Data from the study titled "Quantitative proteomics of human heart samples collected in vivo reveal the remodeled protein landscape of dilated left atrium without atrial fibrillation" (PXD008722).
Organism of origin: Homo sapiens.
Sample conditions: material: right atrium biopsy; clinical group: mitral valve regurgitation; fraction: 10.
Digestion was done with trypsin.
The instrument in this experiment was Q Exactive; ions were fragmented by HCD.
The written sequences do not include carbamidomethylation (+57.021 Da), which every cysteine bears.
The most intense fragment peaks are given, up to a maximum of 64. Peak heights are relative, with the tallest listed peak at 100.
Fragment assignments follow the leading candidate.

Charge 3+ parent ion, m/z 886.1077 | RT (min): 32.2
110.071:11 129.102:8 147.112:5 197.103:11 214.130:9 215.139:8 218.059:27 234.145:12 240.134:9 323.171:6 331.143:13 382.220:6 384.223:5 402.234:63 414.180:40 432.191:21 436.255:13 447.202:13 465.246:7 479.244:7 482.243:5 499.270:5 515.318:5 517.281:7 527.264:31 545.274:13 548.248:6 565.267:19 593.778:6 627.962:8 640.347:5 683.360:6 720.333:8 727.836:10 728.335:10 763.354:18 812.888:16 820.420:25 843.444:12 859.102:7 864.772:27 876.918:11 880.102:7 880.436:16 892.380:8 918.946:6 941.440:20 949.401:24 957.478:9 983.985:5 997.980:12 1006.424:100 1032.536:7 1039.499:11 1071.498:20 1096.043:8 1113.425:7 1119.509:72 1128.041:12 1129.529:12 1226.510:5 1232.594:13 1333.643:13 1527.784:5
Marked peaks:
m/z 147.112: y1 +K
m/z 234.145: y2 +S
m/z 402.234: y4 +PA
m/z 515.318: y5 +I
m/z 1032.536: y9
m/z 1527.784: y15
m/z 918.946: y18^2 +HGD
m/z 214.130: b2 +GR
m/z 382.220: b4 +PA
m/z 683.360: b7 +PGF
m/z 820.420: b8 +H
m/z 957.478: b9 +H
m/z 479.244: b9^2
m/z 1129.529: b11 +GD
m/z 565.267: b11^2
m/z 593.778: b12^2 +G
m/z 727.836: b15^2 +PGN
m/z 763.354: b16^2 +A
m/z 812.888: b17^2 +V
m/z 876.918: b18^2 +Q
m/z 941.440: b19^2 +E
m/z 997.980: b20^2 +I
m/z 1071.498: b21^2 +M(ox)
m/z 1128.041: b22^2 +I
m/z 129.102: y1-18
m/z 384.223: y4-18
m/z 197.103: b2-17
m/z 864.772: prec-64^3
m/z 880.102: prec-18^3
m/z 880.436: prec-17^3
m/z 323.171: internal PAPG
m/z 110.071: imm H
m/z 728.335: b15^2 M+1
Leading candidate: GRPAPGFHHGDGPGNAVQEIM(ox)IPASK - 0.99
Mods: oxidation on M21; Chemical formula: C115H178N36O35S; Share of listed intensity explained: 45%; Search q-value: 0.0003; Source protein: Far upstream element-binding protein 1 (FUBP1, Q96AE4); Protein positions: 171-196; Observed mass: 2655.301 Da; Residues the ladder does not order: G1-R2, P3-A4, P5-F7, G10-D11, P13-N15, P23-A24